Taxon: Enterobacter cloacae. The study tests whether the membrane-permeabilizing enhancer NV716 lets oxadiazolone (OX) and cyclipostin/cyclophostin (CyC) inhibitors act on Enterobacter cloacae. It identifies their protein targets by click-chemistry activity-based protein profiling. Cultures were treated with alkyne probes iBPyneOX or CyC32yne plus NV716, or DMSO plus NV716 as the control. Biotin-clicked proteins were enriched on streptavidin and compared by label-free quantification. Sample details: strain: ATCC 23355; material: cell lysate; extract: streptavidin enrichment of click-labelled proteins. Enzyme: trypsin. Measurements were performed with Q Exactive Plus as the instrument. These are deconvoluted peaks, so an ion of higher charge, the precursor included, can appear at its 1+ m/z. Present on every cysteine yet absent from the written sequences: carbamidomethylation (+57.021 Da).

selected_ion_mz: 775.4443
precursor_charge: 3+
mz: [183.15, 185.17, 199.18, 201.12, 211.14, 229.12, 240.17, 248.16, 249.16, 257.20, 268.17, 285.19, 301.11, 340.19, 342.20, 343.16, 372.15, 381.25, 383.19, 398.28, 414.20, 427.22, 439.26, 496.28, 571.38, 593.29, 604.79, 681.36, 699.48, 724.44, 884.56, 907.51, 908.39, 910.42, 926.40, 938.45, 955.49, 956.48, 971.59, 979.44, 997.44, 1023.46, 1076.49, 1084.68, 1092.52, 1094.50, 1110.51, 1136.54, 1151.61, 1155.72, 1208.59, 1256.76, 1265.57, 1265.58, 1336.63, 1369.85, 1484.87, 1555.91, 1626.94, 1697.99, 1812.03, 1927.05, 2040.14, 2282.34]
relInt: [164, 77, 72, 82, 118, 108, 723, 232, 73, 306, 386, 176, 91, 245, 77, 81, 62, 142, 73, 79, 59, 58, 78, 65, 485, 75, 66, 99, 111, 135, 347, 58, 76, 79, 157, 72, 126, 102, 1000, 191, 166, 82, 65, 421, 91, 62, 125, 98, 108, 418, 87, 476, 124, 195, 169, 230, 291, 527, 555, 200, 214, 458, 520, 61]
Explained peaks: 971.59: y9, 1626.94: y16, 1555.91: y15, 2040.14: y20, 571.38: y5, 1256.76: y12, 1927.05: y19, 1084.68: y10, 1155.72: y11, 268.17: b2-NH3, 884.56: y8, 257.20: a2, 1484.87: y14, 248.16: y2, 1369.85: y13, 1812.03: y18, 1697.99: y17, 285.19: b2, 183.15: internal PL-CO, 381.25: b3-NH3, 955.49: b9, 211.14: internal PL, 699.48: y6, 1151.61: b11-H2O, 229.12: internal LD, 681.36: b6-NH3, 301.11: internal DNA, 201.12: internal IS, 343.16: internal LDN, 398.28: b3, 342.20: internal LLD, 496.28: b4-NH3, 372.15: internal DNAA, 414.20: internal LDNA
First choice: (carb)-KLLDNAAADLTAISGQKPLITK
P(correct): 0.50
Close rivals: K(carb)LLDNAAADLTAISGQKPLITK 0.40
Localization is not certain.
Source protein: Large ribosomal subunit protein uL5 (rplE, A0A0M7J699)
Location: 48-69
Protein's organism: Enterobacter cloacae
Observed mass: 2323.311 Da